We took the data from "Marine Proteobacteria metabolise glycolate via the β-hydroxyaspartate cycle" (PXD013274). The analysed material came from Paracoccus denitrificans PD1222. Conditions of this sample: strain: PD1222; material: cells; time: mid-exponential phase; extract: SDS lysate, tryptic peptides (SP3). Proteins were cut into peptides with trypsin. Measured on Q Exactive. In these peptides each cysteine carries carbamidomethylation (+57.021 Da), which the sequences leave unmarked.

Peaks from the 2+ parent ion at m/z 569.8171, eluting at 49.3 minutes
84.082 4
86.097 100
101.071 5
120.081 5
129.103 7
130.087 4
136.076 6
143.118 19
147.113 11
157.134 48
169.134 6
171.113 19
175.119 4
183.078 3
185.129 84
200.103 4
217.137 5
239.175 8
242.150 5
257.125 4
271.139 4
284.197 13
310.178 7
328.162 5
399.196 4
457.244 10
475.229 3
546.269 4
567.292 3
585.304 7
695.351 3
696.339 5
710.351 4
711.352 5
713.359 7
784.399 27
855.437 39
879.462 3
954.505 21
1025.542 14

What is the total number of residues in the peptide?
Number of residues: 10.

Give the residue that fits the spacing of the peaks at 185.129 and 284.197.
The observed gap, 99.068, agrees with the residue mass of valine (V), 99.068.

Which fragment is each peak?
147.113 y1, 310.178 y2, 457.244 y3, 585.304 y4, 713.359 y5, 784.399 y6, 855.437 y7, 954.505 y8, 1025.542 y9, 185.129 b2, 284.197 b3, 129.103 y1-H2O, 130.087 y1-NH3, 567.292 y4-H2O, 696.339 y5-NH3, 157.134 a2, 143.118 internal AV-CO, 171.113 internal AV, 200.103 internal AQ, 242.150 internal AVA, 257.125 internal QQ, 271.139 internal AAQ, 328.162 internal AQQ, 399.196 internal AAQQ, 475.229 internal AQQF, 84.082 imm(K-NH3), 86.097 imm(L/I), 101.071 imm(Q), 120.081 imm(F), 136.076 imm(Y)

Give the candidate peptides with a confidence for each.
{"IAVAAQQFYK": "almost certain"}